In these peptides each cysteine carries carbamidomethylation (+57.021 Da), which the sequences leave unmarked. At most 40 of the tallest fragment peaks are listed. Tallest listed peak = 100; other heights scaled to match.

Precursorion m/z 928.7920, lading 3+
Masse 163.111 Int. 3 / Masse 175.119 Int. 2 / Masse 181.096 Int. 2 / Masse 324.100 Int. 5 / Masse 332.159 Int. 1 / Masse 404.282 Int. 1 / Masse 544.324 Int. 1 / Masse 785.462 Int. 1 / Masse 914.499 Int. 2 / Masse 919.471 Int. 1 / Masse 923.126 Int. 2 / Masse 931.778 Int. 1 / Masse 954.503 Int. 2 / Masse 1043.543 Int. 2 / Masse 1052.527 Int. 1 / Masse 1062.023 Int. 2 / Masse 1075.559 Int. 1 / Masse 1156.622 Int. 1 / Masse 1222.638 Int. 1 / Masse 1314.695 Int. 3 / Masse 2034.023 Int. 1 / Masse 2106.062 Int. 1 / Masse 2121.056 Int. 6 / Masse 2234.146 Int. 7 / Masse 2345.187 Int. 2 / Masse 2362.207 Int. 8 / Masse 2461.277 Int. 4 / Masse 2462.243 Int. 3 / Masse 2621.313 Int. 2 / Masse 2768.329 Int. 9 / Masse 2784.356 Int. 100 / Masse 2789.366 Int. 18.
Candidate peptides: no confident match

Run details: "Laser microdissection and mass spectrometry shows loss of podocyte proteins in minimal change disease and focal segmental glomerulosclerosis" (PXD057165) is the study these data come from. The sample material stems from Homo sapiens. Digestion was done with trypsin. The mass spectrometer used for acquisition was Q Exactive.